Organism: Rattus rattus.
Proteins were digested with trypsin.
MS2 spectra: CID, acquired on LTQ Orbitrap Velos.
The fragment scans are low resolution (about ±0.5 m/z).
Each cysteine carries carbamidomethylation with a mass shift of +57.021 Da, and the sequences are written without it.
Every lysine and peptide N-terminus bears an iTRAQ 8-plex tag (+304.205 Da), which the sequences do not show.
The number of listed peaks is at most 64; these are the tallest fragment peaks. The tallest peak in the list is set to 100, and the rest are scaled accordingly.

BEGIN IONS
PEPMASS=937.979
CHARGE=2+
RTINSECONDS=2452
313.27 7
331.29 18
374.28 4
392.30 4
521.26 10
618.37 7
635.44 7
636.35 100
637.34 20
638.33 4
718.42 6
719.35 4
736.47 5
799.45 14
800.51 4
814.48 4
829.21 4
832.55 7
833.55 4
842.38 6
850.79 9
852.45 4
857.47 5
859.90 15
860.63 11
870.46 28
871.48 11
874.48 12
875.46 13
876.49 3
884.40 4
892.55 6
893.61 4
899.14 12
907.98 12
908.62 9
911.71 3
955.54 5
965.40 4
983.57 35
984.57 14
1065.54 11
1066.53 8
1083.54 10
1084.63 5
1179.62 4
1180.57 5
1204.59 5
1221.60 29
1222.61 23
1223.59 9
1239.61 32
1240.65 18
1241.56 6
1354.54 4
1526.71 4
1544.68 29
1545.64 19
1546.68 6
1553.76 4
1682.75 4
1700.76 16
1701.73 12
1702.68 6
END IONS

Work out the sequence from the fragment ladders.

The precursor is at m/z 937.979, its charge is 2+, and its neutral mass is 1873.943 Da.

Reading the y ions from the C-terminus, with water plus a proton (19.018) as the start:
y2 331.29: +312.27 = tentatively R + R
y 892.55: +561.26 = a gap (could be E + K(+304.21), in either order)
y 1239.61: +347.06 = a gap that this step does not resolve
From the end of the y ladder to the whole peptide (MH+): 635.34 = a gap that this step does not resolve

With a proton (1.007) as the starting point, the b ladder from the N-terminus reads:
b1 392.30: +391.29 = S with the terminal +304.21
b2 521.26: +128.96 = E
b3 636.35: +115.09 = D
b4 799.45: +163.10 = Y
b5 870.46: +71.01 = A
b6 983.57: +113.11 = L/I
b 1544.68: +561.11 = a gap (could be E + K(+304.21), in either order)
b 1700.76: +156.08 = R
From the last b ion to the whole peptide (MH+ - H2O): 156.18 = R

Sequence with mass gaps: SEDYAL(561.11 Da)RR. L is written for L/I.

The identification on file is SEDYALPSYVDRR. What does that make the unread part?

561.11 Da is PSYVD, whose residues add up to 561.243.
The whole peptide comes to 1873.948 Da, against 1873.943 measured.

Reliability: 0.99
Fragment matches:
313.27  y2-H2O
331.29  y2
392.30  b1
521.26  b2
618.37  b3-H2O
636.35  b3
637.34  b3 iso1
799.45  b4
800.51  b4 iso1
842.38  a5
852.45  b5-H2O
870.46  b5
871.48  b5 iso1
874.48  y7-H2O
875.46  y7-NH3
876.49  y7-NH3 iso1
892.55  y7
893.61  y7 iso1
955.54  a6
965.40  b6-H2O
983.57  b6
984.57  b6 iso1
1221.60  y10-H2O
1239.61  y10
1240.65  y10 iso1
1526.71  b11-H2O
1544.68  b11
1545.64  b11 iso1
1682.75  b12-H2O
1700.76  b12
1701.73  b12 iso1